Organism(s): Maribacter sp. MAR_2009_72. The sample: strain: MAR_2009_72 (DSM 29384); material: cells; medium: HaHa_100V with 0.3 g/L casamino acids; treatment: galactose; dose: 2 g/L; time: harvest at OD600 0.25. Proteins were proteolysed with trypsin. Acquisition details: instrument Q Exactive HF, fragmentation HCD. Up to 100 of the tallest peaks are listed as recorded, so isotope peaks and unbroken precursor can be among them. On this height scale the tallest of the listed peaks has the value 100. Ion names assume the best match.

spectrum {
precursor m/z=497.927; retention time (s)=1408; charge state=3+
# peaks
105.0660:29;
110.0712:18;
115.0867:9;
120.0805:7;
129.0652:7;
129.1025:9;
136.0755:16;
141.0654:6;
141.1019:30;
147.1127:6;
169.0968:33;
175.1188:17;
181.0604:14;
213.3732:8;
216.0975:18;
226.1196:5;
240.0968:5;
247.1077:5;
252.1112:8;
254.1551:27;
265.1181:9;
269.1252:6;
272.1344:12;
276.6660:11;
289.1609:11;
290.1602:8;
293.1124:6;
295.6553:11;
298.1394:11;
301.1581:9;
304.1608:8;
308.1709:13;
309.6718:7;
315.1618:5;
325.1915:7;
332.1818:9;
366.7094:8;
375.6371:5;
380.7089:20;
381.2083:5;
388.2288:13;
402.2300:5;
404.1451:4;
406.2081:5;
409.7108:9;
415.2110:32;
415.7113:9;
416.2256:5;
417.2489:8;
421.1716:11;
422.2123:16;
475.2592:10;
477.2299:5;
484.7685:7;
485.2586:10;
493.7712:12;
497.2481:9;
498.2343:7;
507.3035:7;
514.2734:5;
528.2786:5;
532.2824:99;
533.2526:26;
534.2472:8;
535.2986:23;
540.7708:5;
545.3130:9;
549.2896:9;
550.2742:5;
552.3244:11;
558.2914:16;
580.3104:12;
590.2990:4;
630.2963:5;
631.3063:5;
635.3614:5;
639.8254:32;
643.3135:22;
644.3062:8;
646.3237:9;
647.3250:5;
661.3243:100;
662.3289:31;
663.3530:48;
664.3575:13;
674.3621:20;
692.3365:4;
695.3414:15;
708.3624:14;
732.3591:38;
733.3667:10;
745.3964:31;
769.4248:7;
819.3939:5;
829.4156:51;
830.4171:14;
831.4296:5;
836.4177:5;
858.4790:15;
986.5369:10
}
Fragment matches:
m/z 175.1188: y1
m/z 289.1609: y2
m/z 388.2288: y3
m/z 475.2592: y4
m/z 532.2824: y5
m/z 661.3243: y6
m/z 732.3591: y7
m/z 829.4156: y8
m/z 415.2110: y8²⁺
m/z 308.1709: b3
m/z 422.2123: b4
m/z 535.2986: b5
m/z 663.3530: b6
m/z 332.1818: b6²⁺
m/z 380.7089: b7²⁺
m/z 416.2256: b8²⁺
m/z 272.1344: y2-NH3
m/z 514.2734: y5-H2O
m/z 643.3135: y6-H2O
m/z 406.2081: y8-H2O²⁺
m/z 290.1602: b3-H2O
m/z 646.3237: b6-NH3
m/z 507.3035: a5
m/z 635.3614: a6
m/z 141.1019: int. PA-CO
m/z 169.0968: int. PA
m/z 226.1196: int. QP
m/z 298.1394: int. PAE
m/z 110.0712: immonium H
m/z 381.2083: b7²⁺ isotope
m/z 415.7113: y8²⁺ isotope
m/z 647.3250: b6-NH3 isotope
m/z 662.3289: y6 isotope
m/z 664.3575: b6 isotope
m/z 733.3667: y7 isotope
m/z 830.4171: y8 isotope
ID: GLHNLQPAEGSVNR, 99%
Modified residues: none
Molecular formula: C62H102N22O21
Theoretical neutral mass: 1490.7590 Da
Intensity explained: 54%
Bonds covered: 11 of 13
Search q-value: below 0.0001
Precursor neutral mass: 1490.759 Da
Order taken from the database: G1-H3
Apparently also in the isolation window: SQYEQLAEQNRK [z=3] - y1 147.1127, b2 216.0975, y4 545.3130, y6 745.3964, y7 858.4790, y8 986.5369